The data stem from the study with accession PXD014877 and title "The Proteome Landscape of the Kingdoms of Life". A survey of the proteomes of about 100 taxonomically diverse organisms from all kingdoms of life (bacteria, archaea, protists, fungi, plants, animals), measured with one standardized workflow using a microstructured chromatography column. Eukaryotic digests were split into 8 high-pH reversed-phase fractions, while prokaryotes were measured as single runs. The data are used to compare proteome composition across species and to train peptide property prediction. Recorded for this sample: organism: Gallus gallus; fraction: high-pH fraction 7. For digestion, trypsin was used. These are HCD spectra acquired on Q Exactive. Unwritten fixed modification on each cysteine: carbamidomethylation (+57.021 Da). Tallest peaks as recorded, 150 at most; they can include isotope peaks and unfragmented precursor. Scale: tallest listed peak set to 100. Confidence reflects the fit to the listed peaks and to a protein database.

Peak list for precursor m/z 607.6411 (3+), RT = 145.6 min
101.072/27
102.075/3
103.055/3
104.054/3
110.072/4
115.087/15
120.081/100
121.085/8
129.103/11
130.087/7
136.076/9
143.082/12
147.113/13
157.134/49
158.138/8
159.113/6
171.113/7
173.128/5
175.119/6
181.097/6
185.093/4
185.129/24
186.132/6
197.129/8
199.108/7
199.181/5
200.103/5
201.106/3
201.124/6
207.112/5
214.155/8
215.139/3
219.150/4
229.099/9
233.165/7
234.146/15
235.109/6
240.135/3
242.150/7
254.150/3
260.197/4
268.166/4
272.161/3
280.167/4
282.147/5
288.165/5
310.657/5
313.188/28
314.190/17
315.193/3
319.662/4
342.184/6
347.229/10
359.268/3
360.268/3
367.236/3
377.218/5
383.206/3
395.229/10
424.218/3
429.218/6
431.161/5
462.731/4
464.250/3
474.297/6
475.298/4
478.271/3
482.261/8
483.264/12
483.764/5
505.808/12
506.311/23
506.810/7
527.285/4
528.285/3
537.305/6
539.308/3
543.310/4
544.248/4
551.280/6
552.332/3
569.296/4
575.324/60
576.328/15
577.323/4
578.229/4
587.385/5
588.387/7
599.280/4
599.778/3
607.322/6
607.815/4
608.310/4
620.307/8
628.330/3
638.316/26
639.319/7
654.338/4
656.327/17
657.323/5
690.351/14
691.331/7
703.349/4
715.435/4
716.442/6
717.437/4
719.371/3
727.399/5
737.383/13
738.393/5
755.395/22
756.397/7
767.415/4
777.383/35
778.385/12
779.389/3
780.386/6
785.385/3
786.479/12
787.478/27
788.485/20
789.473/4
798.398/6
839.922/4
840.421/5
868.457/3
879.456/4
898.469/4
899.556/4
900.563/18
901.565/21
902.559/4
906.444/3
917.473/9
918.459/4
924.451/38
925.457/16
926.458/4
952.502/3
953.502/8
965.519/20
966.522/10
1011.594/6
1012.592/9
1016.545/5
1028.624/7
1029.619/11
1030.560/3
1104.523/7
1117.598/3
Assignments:
mz,ion
147.113,y1+ +K
234.146,y2+ +S
347.229,y3+ +I
478.271,y4+ +M
575.324,y5+ +P
288.165,y5++
690.351,y6+ +D
777.383,y7+ +S
924.451,y8+ +F
462.731,y8++
839.922,y16++
143.082,b2+ +AA
240.135,b3+ +P
424.218,b5+ +PS
537.305,b6+ +I
798.398,b9+ +SSS
129.103,y1-H2O+
130.087,y1-NH3+
906.444,y8-H2O+
780.386,b9-H2O+
879.456,b10-H2O+
115.087,a2+
282.147,int(PPS)
342.184,int(PMI)
395.229,int(PPSI)
429.218,int(PMIS)
431.161,int(SDPM)
482.261,int(PPSIS)
569.296,int(PPSISS)
104.054,imm(M)
120.081,imm(F)
121.085,imm(F) 13C
576.328,y5+ 13C
778.385,y7+ 13C
779.389,y7+ 13C2
840.421,y16++ 13C
925.457,y8+ 13C
926.458,y8+ 13C2
Suggested sequence: AAPPSISSSVFSDPMISK
Match probability: 0.99
Elemental formula: C80H129N19O27S | Share of listed intensity explained: 36% | Backbone bonds with an ion: 13 of 17 | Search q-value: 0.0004 | Protein: Small ribosomal subunit protein uS7m (MRPS7, Q5ZMU0) | Precursor neutral mass: 1819.901 Da | Order taken from the database: P4-S5